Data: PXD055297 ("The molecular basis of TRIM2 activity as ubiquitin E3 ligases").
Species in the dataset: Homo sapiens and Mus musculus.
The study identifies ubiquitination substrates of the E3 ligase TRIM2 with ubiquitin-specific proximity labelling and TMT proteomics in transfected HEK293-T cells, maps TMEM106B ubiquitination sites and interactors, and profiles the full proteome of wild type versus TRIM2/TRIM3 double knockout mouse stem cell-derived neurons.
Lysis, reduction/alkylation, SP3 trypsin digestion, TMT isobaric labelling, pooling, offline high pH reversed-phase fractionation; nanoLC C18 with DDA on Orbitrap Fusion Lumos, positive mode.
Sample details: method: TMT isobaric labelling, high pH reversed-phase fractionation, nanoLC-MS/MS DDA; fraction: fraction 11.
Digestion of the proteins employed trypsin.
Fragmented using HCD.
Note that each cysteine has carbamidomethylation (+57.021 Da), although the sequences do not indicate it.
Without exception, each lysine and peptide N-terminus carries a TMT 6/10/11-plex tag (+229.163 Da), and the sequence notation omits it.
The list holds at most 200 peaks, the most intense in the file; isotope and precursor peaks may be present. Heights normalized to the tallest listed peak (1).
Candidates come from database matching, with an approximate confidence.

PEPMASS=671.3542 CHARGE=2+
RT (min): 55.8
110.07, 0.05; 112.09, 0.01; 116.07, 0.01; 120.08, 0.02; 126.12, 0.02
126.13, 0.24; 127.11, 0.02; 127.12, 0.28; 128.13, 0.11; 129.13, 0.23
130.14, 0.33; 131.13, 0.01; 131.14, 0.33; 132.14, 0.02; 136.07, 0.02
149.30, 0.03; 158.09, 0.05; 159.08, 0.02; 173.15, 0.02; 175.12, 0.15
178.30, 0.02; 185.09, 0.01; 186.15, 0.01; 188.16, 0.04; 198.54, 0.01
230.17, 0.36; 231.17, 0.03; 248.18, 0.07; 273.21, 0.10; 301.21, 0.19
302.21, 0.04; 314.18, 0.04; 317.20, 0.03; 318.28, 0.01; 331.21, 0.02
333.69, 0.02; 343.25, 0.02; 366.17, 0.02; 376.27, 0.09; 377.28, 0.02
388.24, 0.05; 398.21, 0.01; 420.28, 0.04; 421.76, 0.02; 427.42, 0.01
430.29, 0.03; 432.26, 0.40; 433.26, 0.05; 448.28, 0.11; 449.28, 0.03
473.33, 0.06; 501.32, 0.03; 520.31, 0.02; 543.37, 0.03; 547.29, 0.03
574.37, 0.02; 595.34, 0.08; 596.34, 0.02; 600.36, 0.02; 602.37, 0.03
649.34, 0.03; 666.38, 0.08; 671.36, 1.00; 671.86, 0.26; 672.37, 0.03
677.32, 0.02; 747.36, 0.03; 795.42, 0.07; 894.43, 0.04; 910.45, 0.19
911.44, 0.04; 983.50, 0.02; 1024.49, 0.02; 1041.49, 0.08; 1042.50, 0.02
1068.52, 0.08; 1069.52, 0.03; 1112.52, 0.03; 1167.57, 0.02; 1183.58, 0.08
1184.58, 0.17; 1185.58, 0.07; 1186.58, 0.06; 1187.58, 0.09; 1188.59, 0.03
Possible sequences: {"AFFAEDTGVR": 0.99}
Modifications: only the fixed ones
Chemical formula: C58[13C]4H93N14[15N]O18
Mass error: +0.8 ppm
Bond coverage: 9 of 9
Stretches of unproven order: none
Peak identities: 175.12 (y1 +R); 331.21 (y3 +GV); 432.26 (y4 +T); 547.29 (y5 +D); 747.36 (y7 +AE); 894.43 (y8 +F); 1041.49 (y9 +F); 301.21 (b1 +A); 448.28 (b2 +F); 595.34 (b3 +F); 666.38 (b4 +A); 795.42 (b5 +E); 910.45 (b6 +D); 1068.52 (b8 +TG); 1167.57 (b9 +V); 158.09 (y1-NH3); 314.18 (y3-NH3); 273.21 (a1); 420.28 (a2); 159.08 (internal-TG); 112.09 (immonium R-NH3); 120.08 (immonium F); 230.17 (cleaved tag); 126.12 (tag reporter); 126.13 (tag reporter); 127.12 (tag reporter); 128.13 (tag reporter); 129.13 (tag reporter); 130.14 (tag reporter); 131.14 (tag reporter); 132.14 (tag reporter 13C); 231.17 (cleaved tag 13C); 302.21 (b1 13C); 433.26 (y4 13C); 449.28 (b2 13C); 596.34 (b3 13C); 911.44 (b6 13C); 1042.50 (y9 13C); 1069.52 (b8 13C)